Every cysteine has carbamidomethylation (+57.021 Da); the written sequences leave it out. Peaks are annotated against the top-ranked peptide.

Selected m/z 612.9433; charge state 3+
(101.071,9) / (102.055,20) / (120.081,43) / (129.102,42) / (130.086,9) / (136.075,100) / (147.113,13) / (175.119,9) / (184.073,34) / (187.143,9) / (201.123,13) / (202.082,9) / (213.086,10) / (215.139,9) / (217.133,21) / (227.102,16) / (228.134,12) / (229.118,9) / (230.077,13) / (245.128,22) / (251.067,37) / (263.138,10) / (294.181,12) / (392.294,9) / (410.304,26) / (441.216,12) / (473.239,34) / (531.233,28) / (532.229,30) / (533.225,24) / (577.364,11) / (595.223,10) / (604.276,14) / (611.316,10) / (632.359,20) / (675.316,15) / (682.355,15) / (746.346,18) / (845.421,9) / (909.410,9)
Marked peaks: y1 (147.11), y2 (294.18), y3 (441.22), y4 (604.28), y5 (675.32), y6 (746.35), y7 (909.41), b2 (230.08), y1-H2O (129.10), y1-NH3 (130.09), y5-CH4SO (611.32), y6-CH4SO (682.36), y7-CH4SO (845.42), a2 (202.08), internal DPFI (473.24), E immonium (102.06), F immonium (120.08), Y immonium (136.08)
Sequences that fit:
1. NDPFIDPEYAAYM[Oxidation]FK 99%
Mods: oxidation on M13; Calculated monoisotopic mass: 1835.8076 Da; Explained intensity: 51%; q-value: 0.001; Observed mass: 1835.808 Da; Residues whose order the peaks leave open: N1-D2, P3-E8

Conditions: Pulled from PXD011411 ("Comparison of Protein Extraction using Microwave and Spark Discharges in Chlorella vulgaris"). Organism of origin: Chlorella vulgaris. Experimental condition: material: whole cells; treatment: spark discharge; extract: pellet; time: directly processed. Digestion was done with trypsin. Tandem mass spectra were obtained on Q Exactive by means of HCD fragmentation.